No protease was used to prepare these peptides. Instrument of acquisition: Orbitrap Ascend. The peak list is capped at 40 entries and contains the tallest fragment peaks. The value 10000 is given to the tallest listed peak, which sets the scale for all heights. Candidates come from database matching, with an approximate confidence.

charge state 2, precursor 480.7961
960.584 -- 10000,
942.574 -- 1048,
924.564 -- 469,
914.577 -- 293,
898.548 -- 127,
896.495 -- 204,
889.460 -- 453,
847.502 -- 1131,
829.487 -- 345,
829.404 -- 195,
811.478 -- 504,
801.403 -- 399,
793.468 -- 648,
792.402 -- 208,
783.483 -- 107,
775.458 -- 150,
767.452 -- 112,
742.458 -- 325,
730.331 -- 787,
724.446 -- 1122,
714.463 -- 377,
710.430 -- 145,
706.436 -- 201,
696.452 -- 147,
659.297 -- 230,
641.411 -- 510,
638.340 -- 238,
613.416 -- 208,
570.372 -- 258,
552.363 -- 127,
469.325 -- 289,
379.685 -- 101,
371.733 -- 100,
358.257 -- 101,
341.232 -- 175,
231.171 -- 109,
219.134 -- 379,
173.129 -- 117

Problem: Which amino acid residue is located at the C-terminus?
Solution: It is leucine or isoleucine (L/I).

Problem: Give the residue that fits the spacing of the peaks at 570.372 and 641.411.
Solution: The match is alanine (A): gap 71.039, residue mass 71.037.

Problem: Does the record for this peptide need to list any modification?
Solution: No modification to report.

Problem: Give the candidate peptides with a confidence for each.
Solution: RALKTATSL (prob. 99%)

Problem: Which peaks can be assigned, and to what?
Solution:
mz,ion
219.134,y(2)
341.232,b(3)
371.733,b(7)^2
469.325,b(4)
552.363,b(5)-H2O
570.372,b(5)
613.416,a(6)
641.411,b(6)
714.463,a(7)
724.446,b(7)-H2O
742.458,b(7)
811.478,b(8)-H2O
829.487,b(8)
960.584,prec

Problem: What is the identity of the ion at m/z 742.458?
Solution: Assignment for m/z 742.458: b(7), i.e. the first 7 residues (RALKTAT), charge 1+.

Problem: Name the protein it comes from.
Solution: Transmembrane protein 43 (TMEM43, Q9BTV4), residues 56 to 64.

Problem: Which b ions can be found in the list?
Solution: b3, b4, b5, b6, b7 and b8.